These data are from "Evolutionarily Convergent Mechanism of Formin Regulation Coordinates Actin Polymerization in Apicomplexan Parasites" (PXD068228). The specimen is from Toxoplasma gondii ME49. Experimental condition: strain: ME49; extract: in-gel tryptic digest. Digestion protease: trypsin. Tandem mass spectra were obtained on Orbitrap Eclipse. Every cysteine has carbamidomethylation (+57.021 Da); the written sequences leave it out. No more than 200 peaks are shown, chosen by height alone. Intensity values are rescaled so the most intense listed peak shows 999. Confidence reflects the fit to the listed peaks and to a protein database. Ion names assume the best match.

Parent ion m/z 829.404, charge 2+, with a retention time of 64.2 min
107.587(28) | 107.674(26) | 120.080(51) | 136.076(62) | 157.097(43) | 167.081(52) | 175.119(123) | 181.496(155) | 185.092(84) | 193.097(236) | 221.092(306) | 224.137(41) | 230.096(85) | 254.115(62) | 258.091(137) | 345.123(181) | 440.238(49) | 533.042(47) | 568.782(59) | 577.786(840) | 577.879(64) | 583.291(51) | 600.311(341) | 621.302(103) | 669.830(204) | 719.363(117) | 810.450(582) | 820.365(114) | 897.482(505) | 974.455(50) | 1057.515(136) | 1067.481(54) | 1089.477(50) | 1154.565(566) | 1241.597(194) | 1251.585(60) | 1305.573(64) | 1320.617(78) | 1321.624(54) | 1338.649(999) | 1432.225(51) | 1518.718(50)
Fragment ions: 175.119 [y1 +R] | 600.311 [y5] | 810.450 [y7 +PL] | 897.482 [y8 +S] | 1057.515 [y9 +C] | 1154.565 [y10 +P] | 577.786 [y10(2+)] | 1241.597 [y11 +S] | 621.302 [y11(2+)] | 1338.649 [y12 +P] | 669.830 [y12(2+)] | 719.363 [y13(2+) +V] | 221.092 [b2 +GY] | 440.238 [y8-H2O(2+)] | 568.782 [y10-H2O(2+)] | 583.291 [b6-H2O] | 193.097 [a2] | 157.097 [int(PS-CO)] | 167.081 [int(PS-H2O)] | 185.092 [int(PS)] | 230.096 [int(PC-CO)] | 258.091 [int(PC)] | 345.123 [int(SPC)] | 136.076 [Y immonium]
Peptide candidates: {"GYVPSPCSPLPVNDR": "secure, 99%"}
Mods: only the fixed ones | Chemical formula: C72H112N20O23S | Calculated monoisotopic mass: 1656.7930 Da | Explained intensity: 85% | Cleavages seen: 9 of 14 | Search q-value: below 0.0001 | Species: Toxoplasma gondii | Observed mass: 1656.793 Da | Order taken from the database: G1-Y2, P9-L10, P11-D14